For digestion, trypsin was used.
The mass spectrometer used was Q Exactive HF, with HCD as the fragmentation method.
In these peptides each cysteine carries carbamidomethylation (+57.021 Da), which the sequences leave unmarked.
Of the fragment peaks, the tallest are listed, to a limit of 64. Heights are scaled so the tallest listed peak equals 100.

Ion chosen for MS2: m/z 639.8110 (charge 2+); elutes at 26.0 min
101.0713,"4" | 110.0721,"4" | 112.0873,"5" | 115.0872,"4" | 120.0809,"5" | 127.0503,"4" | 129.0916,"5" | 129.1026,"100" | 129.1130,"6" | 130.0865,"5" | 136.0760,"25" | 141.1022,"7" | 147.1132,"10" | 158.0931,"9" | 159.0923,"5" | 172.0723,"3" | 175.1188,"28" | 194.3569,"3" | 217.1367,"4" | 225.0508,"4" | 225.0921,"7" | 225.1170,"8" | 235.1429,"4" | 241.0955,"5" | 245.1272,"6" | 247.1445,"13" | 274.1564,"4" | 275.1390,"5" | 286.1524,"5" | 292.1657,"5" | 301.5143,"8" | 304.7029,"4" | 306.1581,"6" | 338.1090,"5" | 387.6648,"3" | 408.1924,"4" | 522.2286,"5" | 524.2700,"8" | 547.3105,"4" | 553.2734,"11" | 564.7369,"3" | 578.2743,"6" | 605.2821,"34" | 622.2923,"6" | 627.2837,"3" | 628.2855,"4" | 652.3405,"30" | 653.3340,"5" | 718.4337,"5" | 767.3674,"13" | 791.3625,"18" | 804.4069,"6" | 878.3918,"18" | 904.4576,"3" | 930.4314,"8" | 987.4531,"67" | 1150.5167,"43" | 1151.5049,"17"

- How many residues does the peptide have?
  10 residues.

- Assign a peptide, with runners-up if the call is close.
  KYGYDVSYQR (prob. 0.99)

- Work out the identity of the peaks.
  987.4531 y8+, 1150.5167 y9+, 652.3405 y5+, 175.1188 y1+, 136.0760 immonium Y, 767.3674 y6+, 553.2734 y4+, 158.0931 y1-NH3+, 930.4314 y7+, 129.1130 immonium R, 292.1657 b2+, 275.1390 b2-NH3+, 112.0873 immonium R-NH3, 286.1524 y2-NH3+, 274.1564 b2-H2O+, 101.0713 immonium Q, 627.2837 b5+

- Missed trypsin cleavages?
  1, namely after K1.